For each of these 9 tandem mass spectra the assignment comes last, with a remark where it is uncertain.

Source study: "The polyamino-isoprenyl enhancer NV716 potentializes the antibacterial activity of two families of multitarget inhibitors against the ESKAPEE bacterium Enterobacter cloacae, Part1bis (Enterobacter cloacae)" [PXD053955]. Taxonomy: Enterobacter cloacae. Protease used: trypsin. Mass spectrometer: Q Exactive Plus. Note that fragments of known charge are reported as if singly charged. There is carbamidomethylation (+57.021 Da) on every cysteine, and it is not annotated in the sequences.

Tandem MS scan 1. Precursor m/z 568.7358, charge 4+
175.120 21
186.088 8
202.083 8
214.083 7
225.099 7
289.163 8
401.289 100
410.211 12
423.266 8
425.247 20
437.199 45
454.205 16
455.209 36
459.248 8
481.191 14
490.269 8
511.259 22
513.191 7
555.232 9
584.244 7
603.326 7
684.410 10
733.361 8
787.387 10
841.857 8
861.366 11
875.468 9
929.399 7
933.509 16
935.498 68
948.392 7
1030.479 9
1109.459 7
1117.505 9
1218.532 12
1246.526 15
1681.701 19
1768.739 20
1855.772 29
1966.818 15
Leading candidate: SGSGQSSGYSQHGSGS(+27.99)SHSSGYR (prob. 10%) / SGSGQSSGYSQHGSGSS(+27.99)HSSGYR (prob. 10%) / SGSGQSSGYSQHGSGSSHS(+27.99)SGYR (prob. 10%) / SGSGQSSGYSQHGSGSSHSS(+27.99)GYR (prob. 10%)
Observed mass: 2270.914 Da
Fragment matches, assuming the first:
m/z 175.12: y1
m/z 1109.46: y11
m/z 555.23: y11++
m/z 1246.53: y12
m/z 1681.70: y16
m/z 1768.74: y17
m/z 1855.77: y18
m/z 948.39: y9-NH3
m/z 1966.82: y19-NH3
m/z 214.08: b3-H2O
m/z 202.08: internal GSG

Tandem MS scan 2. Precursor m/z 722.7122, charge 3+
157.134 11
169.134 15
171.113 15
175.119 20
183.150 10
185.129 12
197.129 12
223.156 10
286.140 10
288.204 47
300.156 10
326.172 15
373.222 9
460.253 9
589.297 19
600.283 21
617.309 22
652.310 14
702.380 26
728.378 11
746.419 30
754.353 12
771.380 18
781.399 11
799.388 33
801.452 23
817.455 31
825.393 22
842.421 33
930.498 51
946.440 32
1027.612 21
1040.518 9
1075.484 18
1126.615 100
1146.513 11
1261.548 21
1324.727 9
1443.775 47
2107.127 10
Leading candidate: HIDAYK(+43.01)APTPVEVIEGDIR (prob. 90%)
Modifications: carbamylation on K6 | Theoretical neutral mass: 2165.1117 Da | Mass error: +1.4 ppm | Protein's organism: Enterobacter cloacae | Observed mass: 2165.115 Da
Fragment matches:
m/z 175.12: y1
m/z 288.20: y2
m/z 460.25: y4
m/z 589.30: y5
m/z 702.38: y6
m/z 801.45: y7
m/z 930.50: y8
m/z 1126.62: y10
m/z 1324.73: y12
m/z 600.28: b5
m/z 771.38: b6
m/z 842.42: b7
m/z 1040.52: b9
m/z 754.35: b6-NH3
m/z 825.39: b7-NH3
m/z 223.16: a2
m/z 169.13: internal PV-CO
m/z 197.13: internal PV
m/z 286.14: internal GDI
m/z 300.16: internal IDA
m/z 326.17: internal PVE

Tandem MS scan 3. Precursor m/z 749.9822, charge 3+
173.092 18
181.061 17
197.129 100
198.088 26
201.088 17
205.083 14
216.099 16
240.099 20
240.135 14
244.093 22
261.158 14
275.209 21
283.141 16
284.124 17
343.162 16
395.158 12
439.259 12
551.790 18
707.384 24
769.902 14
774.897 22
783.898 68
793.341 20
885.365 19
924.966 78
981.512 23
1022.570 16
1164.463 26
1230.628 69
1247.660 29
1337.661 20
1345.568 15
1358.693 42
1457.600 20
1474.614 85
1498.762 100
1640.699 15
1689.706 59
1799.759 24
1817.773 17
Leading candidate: EATEQSQPAAAPEAPAAEQQGE with a calcium ion in place of two protons (+37.947 Da) (unlocalised) (prob. 30%)
Observed mass: 2246.925 Da
Fragment matches:
m/z 205.08: y2
m/z 1164.46: y11
m/z 1474.61: y15
m/z 1689.71: y17
m/z 1817.77: y18
m/z 201.09: b2
m/z 1457.60: y15-NH3
m/z 1799.76: y18-H2O
m/z 284.12: b3-H2O
m/z 1640.70: b17-H2O
m/z 173.09: a2
m/z 240.14: internal PAA

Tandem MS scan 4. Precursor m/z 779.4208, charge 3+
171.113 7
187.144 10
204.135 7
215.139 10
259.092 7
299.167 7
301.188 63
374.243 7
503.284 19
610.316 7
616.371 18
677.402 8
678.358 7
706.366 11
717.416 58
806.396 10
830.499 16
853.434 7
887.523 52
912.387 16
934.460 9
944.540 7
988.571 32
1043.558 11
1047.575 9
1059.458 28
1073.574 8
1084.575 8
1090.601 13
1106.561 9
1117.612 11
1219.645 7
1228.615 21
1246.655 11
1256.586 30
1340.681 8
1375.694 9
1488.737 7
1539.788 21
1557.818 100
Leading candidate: unidentified
Observed mass: 2335.241 Da

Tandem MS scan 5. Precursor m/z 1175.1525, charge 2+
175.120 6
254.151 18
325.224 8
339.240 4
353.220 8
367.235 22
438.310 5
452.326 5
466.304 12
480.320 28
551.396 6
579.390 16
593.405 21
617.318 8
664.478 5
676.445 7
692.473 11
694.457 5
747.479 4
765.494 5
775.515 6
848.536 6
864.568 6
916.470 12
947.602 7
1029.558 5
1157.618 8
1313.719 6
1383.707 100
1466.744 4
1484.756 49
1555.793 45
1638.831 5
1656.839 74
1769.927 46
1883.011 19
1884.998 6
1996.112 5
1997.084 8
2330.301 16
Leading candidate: VPGVLLLTATPEQLGLESHFAR with an M+1 precursor (prob. 99%)
Modifications: none | Theoretical neutral mass: 2347.2900 Da | Protein's organism: Enterobacter cloacae | Observed mass: 2348.290 Da (M+1 peak)
Fragment matches:
m/z 175.12: y1
m/z 617.32: y5
m/z 916.47: y8
m/z 1029.56: y9
m/z 1157.62: y10
m/z 1383.71: y12
m/z 1484.76: y13
m/z 1555.79: y14
m/z 1656.84: y15
m/z 1769.93: y16
m/z 1883.01: y17
m/z 1996.11: y18
m/z 254.15: b3
m/z 353.22: b4
m/z 466.30: b5
m/z 579.39: b6
m/z 692.47: b7
m/z 864.57: b9
m/z 1466.74: y13-H2O
m/z 1638.83: y15-H2O
m/z 775.52: b8-H2O
m/z 947.60: b10-H2O
m/z 325.22: a4
m/z 438.31: a5
m/z 551.40: a6
m/z 664.48: a7
m/z 367.24: internal PGVL
m/z 480.32: internal PGVLL
m/z 593.41: internal PGVLLL

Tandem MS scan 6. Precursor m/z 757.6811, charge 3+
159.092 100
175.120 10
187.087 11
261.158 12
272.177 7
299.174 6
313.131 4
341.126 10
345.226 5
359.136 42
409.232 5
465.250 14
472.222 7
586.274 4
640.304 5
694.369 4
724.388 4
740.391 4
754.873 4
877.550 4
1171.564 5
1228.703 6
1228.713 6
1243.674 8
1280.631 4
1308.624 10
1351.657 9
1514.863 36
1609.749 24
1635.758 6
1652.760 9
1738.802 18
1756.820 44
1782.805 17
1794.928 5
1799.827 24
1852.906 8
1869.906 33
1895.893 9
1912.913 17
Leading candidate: not identified
Observed mass: 2270.021 Da

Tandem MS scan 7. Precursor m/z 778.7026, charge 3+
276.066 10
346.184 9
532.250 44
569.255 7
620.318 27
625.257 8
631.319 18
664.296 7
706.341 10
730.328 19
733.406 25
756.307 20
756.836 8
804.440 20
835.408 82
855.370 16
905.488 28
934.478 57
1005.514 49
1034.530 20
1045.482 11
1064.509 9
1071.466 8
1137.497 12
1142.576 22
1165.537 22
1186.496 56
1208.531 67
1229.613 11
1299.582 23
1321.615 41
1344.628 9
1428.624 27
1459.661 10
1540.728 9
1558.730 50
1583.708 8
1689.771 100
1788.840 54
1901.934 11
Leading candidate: YHRPESWDDLETALSTAWR with an M+1 precursor (prob. 90%)
Modifications: none | Theoretical neutral mass: 2332.0873 Da | Protein's organism: Enterobacter cloacae | Observed mass: 2333.086 Da (M+1 peak)
Fragment matches:
m/z 620.32: y5
m/z 733.41: y6
m/z 804.44: y7
m/z 905.49: y8
m/z 1034.53: y9
m/z 1071.47: b8
m/z 1186.50: b9
m/z 1299.58: b10
m/z 1428.62: b11

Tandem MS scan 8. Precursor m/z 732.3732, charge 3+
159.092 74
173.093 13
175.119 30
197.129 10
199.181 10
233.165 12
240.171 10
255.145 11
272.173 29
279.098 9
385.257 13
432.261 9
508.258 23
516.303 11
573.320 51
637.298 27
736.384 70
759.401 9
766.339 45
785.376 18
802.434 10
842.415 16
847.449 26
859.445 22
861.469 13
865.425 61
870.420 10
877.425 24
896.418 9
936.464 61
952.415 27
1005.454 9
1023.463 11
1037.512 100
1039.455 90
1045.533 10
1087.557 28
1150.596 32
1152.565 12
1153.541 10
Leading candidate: FLK(+43.01)GQGQGWITAEYGMLPR (prob. 80%) / (+43.01)-FLKGQGQGWITAEYGMLPR (prob. 10%)
Observed mass: 2194.098 Da
Fragment matches, assuming the first:
m/z 175.12: y1
m/z 272.17: y2
m/z 385.26: y3
m/z 516.30: y4
m/z 573.32: y5
m/z 736.38: y6
m/z 865.43: y7
m/z 936.46: y8
m/z 1037.51: y9
m/z 1150.60: y10
m/z 432.26: b3
m/z 859.45: b8
m/z 1045.53: b9
m/z 255.15: y2-NH3
m/z 842.42: b8-NH3
m/z 233.17: a2
m/z 173.09: internal TA
m/z 159.09: Imm-W

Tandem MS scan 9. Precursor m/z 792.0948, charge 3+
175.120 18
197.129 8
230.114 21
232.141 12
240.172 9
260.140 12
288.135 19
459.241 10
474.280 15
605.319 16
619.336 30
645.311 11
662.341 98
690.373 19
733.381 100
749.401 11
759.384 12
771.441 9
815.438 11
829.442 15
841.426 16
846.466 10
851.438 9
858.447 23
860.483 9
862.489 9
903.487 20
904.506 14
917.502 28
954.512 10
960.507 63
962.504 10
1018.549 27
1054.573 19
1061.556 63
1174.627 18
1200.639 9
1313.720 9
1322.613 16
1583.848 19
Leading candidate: no confident match
Observed mass: 2373.263 Da